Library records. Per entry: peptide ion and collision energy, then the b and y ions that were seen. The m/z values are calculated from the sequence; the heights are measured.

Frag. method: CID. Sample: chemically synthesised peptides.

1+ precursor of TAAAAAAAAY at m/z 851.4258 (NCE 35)
244.13	1	b3
253.12	1	y2
315.17	1	b4
386.20	1	b5
395.19	1	y4
457.24	7	b6
466.23	1	y5
528.28	19	b7
537.27	2	y6
599.31	57	b8
608.30	2	y7
670.35	100	b9
679.34	1	y8
750.38	1	y9

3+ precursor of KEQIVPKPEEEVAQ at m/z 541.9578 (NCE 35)
218.11	9	y2
250.15	1	b4^2
258.14	1	b2
299.68	1	b5^2
317.18	1	y3
348.21	1	b6^2
386.20	1	b3
412.26	1	b7^2
446.22	1	y4
465.23	1	y8^2
499.29	6	b4
513.76	2	y9^2
525.30	1	b9^2
563.29	1	y10^2
575.27	1	y5
589.82	1	b10^2
598.36	21	b5
619.83	1	y11^2
654.35	6	b11^2
683.86	1	y12^2
695.41	3	b6
703.88	38	b12^2
704.31	38	y6
739.40	100	b13^2
748.39	3	y13^2
801.36	1	y7
823.50	1	b7
920.56	1	b8
929.46	1	y8
1026.51	1	y9
1049.60	1	b9
1178.64	1	b10
1238.66	1	y11

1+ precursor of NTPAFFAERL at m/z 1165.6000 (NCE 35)
417.25	2	y3
488.28	6	y4
531.26	4	b5
635.35	12	y5
678.32	4	b6
749.36	4	b7
782.42	9	y6
853.46	3	y7
878.40	7	b8
950.51	47	y8
1034.51	100	b9
1051.56	14	y9

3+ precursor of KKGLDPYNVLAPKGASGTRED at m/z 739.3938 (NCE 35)
214.15	1	b4^2
257.20	2	b2
263.09	1	y2
289.13	1	y5^2
314.22	1	b3
320.19	1	b6^2
368.17	1	y7^2
419.19	1	y3
427.30	2	b4
458.75	1	b8^2
460.73	3	y9^2
508.28	5	b9^2
509.25	21	y10^2
520.24	1	y4
542.33	21	b5
544.77	6	y11^2
564.82	6	b10^2
577.26	6	y5
600.34	12	b11^2
601.31	4	y12^2
639.38	2	b6
648.87	2	b12^2
650.85	3	y13^2
664.29	8	y6
707.87	12	y14^2
712.92	6	b13^2
735.33	1	y7
741.43	1	b14^2
776.95	3	b15^2
789.40	2	y15^2
792.35	25	y8
802.45	3	b7
820.46	2	b16^2
837.93	100	y16^2
895.44	16	y17^2
899.50	2	b18^2
916.49	4	b8
920.44	5	y9
951.98	5	y18^2
977.55	2	b19^2
980.49	65	y19^2
1015.56	2	b9
1017.50	41	y10
1042.07	1	b20^2
1044.54	17	y20^2
1088.53	12	y11
1128.64	4	b10
1199.68	17	b11
1201.62	8	y12
1296.73	1	b12
1300.69	1	y13
1414.73	1	y14
1552.88	1	b15
1577.79	1	y15
1674.84	1	y16
1789.87	1	y17

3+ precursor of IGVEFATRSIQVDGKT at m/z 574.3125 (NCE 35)
171.11	2	b2
248.16	1	y2
260.14	1	y5^2
270.18	5	b3
305.18	7	y3
324.17	2	y6^2
380.71	4	y7^2
399.22	10	b4
420.21	6	y4
437.74	10	b8^2
481.26	9	b9^2
502.28	7	y9^2
519.28	16	y5
537.80	11	b10^2
546.29	7	b5
552.80	22	y10^2
588.32	31	y11^2
601.83	21	b11^2
617.33	4	b6
647.34	27	y6
651.36	6	b12^2
661.86	43	y12^2
708.88	16	b13^2
718.38	2	b7
726.38	100	y13^2
737.39	2	b14^2
760.42	3	y7
775.91	56	y14^2
801.44	20	b15^2
804.42	53	y15^2
847.45	9	y8
874.48	2	b8
961.51	9	b9
1003.55	1	y9
1074.59	6	b10
1202.65	1	b11
1301.72	1	b12
1416.75	1	b13
1473.77	1	b14

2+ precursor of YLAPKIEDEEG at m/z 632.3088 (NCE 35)
205.08	4	y2
277.15	69	b2
287.17	1	b5^2
334.12	2	y3
348.19	44	b3
408.24	1	b7^2
410.19	1	y7^2
445.24	1	b4
449.15	6	y4
458.72	3	y8^2
465.75	1	b8^2
494.24	19	y9^2
530.27	7	b9^2
550.78	2	y10^2
573.34	2	b5
578.19	5	y5
594.79	100	b10^2
686.42	7	b6
691.28	2	y6
815.47	12	b7
819.37	3	y7
916.43	95	y8
930.49	7	b8
987.46	91	y9
1059.54	27	b9
1100.55	2	y10
1188.58	1	b10

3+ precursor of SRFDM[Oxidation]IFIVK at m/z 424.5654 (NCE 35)
147.11	11	y1
180.14	1	y3^2
196.11	1	b3^2
244.14	8	b2
246.18	9	y2
253.62	20	b4^2
253.67	20	y4^2
310.21	8	y5^2
327.14	36	b5^2
359.27	42	y3
383.68	48	b6^2
383.73	48	y6^2
391.21	2	b3
441.24	2	y7^2
457.22	24	b7^2
506.24	100	b4
506.33	100	y4
513.76	21	b8^2
514.78	18	y8^2
563.29	10	b9^2
592.83	1	y9^2
619.42	24	y5
653.27	26	b5
766.36	12	b6
766.45	12	y6
881.48	1	y7
913.42	1	b7
1026.51	2	b8
1028.55	1	y8

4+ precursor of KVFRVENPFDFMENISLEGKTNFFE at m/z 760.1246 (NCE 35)
228.17	1	b2
266.17	1	b4^2
295.13	9	y2
324.19	1	b8^3
373.21	1	b9^3
375.24	1	b3
380.23	1	b6^2
393.20	1	y6^2
411.55	1	b10^3
437.25	2	b7^2
442.20	2	y3
460.58	1	b11^3
486.23	1	y8^2
504.26	1	b12^3
531.34	1	b4
542.77	2	y9^2
547.27	1	b13^3
556.24	2	y4
559.31	3	b9^2
585.28	4	b14^3
586.29	5	y10^2
616.82	7	b10^2
630.41	3	b5
642.83	2	y11^2
657.29	3	y5
689.68	5	b17^3
690.36	7	b11^2
732.70	10	b18^3
751.71	3	b19^3
759.45	1	b6
764.37	1	y13^2
785.38	3	y6
820.40	8	b13^2
842.40	23	y7
866.10	19	b22^3
873.49	1	b7
877.42	27	b14^2
903.42	1	y15^2
915.12	100	b23^3
933.96	26	b15^2
937.44	2	y23^3
964.15	57	b24^3
970.47	2	y24^3
970.55	2	b8
971.45	14	y8
977.48	15	b16^2
1034.02	11	b17^2
1034.47	11	y17^2
1084.53	4	y9
1098.54	6	b18^2
1117.62	1	b9
1127.05	1	b19^2
1171.56	6	y10
1191.10	1	b20^2
1204.54	1	y20^2
1232.64	1	b10
1241.63	1	b21^2
1284.65	1	y11
1298.65	1	b22^2
1332.13	1	y22^2
1379.71	1	b11
1398.69	1	y12
1445.72	1	b24^2
1658.77	1	y14

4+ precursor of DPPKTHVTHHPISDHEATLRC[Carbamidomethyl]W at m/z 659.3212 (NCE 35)
205.10	1	y1
213.09	1	b2
226.12	1	b6^3
261.12	1	y3^2
292.82	1	b8^3
338.51	1	b9^3
365.13	4	y2
368.18	2	y5^2
403.70	1	y6^2
425.52	1	y10^3
438.73	1	b8^2
463.22	1	y11^3
468.22	3	y7^2
483.25	1	b13^3
495.57	5	y12^3
507.26	2	b9^2
521.23	9	y3
536.75	15	y8^2
539.28	2	b5
567.28	12	b15^3
575.79	14	b10^2
586.94	7	y14^3
594.27	2	y9^2
610.30	28	b16^3
620.63	7	y15^3
624.32	5	b11^2
633.97	37	b17^3
634.31	37	y4
637.78	4	y10^2
676.34	2	b6
694.32	2	y11^2
699.33	7	y17^3
705.35	1	b19^3
724.38	25	b13^2
733.02	12	y18^3
735.36	33	y5
742.85	100	y12^2
757.39	4	b20^3
775.41	10	b7
775.72	10	y19^3
781.89	9	b14^2
806.40	48	y6
811.38	15	y13^2
850.42	9	b15^2
876.46	1	b8
879.91	4	y14^2
914.94	1	b16^2
930.43	5	y15^2
935.44	16	y7
950.46	1	b17^2
979.97	1	y16^2
1013.52	2	b9
1048.50	1	y17^2
1057.52	1	b19^2
1072.50	2	y8
1099.02	1	y18^2
1150.58	1	b10
1274.56	1	y10
1484.70	1	y12

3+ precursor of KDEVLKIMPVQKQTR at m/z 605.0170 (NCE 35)
175.12	1	y1
187.09	1	b3^2
244.13	3	b2
266.66	1	y4^2
276.17	1	y2
293.17	1	b5^2
330.69	1	y5^2
357.21	1	b6^2
373.17	3	b3
380.23	2	y6^2
404.23	8	y3
413.76	2	b7^2
428.75	25	y7^2
472.24	3	b4
479.28	5	b8^2
494.27	17	y8^2
527.80	2	b9^2
532.32	13	y4
550.82	10	y9^2
577.34	3	b10^2
585.32	9	b5
614.86	11	y10^2
641.37	2	b11^2
660.38	18	y5
671.41	21	y11^2
705.41	3	b12^2
713.42	7	b6
720.94	17	y12^2
759.45	6	y6
769.44	1	b13^2
785.46	41	y13^2
819.97	2	b14^2
826.50	5	b7
842.97	100	y14^2
856.50	44	y7
957.54	8	b8
987.54	10	y8
1054.60	1	b9
1100.62	5	y9
1153.66	1	b10
1228.72	1	y10
1281.72	1	b11
1341.80	1	y11
1409.82	1	b12

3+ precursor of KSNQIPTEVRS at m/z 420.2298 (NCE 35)
131.58	1	y2^2
181.11	1	y3^2
216.13	2	b2
229.62	4	b4^2
245.63	1	y4^2
262.15	1	y2
286.16	18	b5^2
296.16	1	y5^2
330.18	2	b3
334.69	2	b6^2
344.68	21	y6^2
361.22	5	y3
385.21	6	b7^2
401.23	100	y7^2
449.74	2	b8^2
458.24	54	b4
465.26	1	y8^2
490.26	3	y4
499.27	3	b9^2
522.28	3	y9^2
565.79	3	y10^2
571.32	33	b5
577.32	24	b10^2
591.31	4	y5
668.37	1	b6
688.36	20	y6
769.42	1	b7
801.45	1	y7
898.46	1	b8
997.53	1	b9
1043.55	1	y9

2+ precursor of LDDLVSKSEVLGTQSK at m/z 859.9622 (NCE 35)
344.15	25	b3
362.20	3	y3
431.24	2	y8^2
457.23	11	b4
463.25	7	y4
494.25	2	b9^2
520.27	25	y5
538.80	6	y10^2
556.30	12	b5
582.32	9	y11^2
600.33	5	b11^2
631.85	10	y12^2
633.36	35	y6
643.33	6	b6
679.36	8	b13^2
688.39	28	y13^2
732.43	23	y7
743.39	7	b14^2
745.91	100	y14^2
771.42	12	b7
786.91	15	b15^2
803.42	20	y15^2
861.47	1	y8
948.50	78	y9
987.50	11	b9
1076.59	25	y10
1086.57	17	b10
1163.63	95	y11
1199.65	24	b11
1256.67	6	b12
1262.70	24	y12
1357.72	5	b13
1375.78	1	y13
1485.78	5	b14
1490.81	2	y14
1572.81	5	b15
1605.83	1	y15